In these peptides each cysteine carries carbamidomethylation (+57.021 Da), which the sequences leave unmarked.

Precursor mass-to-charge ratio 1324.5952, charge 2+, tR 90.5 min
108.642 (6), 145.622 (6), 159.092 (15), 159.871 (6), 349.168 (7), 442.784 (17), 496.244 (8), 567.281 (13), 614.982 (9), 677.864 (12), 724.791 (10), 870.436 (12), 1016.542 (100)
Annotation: 349.168 is y3 +SDK, 496.244 is y4 +F, 567.281 is y5 +A, 1016.542 is y10, 159.092 is imm W
Putative peptide: DGWAGMFDEFDM[+15.9949]LTPPVGVAFSDK
Certainty: doubtful
Also possible: DGWAGM[+15.9949]FDEFDMLTPPVGVAFSDK [doubtful]
Positional isomers that this scan does not fully resolve.
Measured neutral mass: 2647.176 Da

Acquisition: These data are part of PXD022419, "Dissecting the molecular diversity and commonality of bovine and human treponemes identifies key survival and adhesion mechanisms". Conditions of this sample: material: cell pellet. Peptides were generated by digestion with trypsin. Tandem mass spectra were obtained on Q Exactive.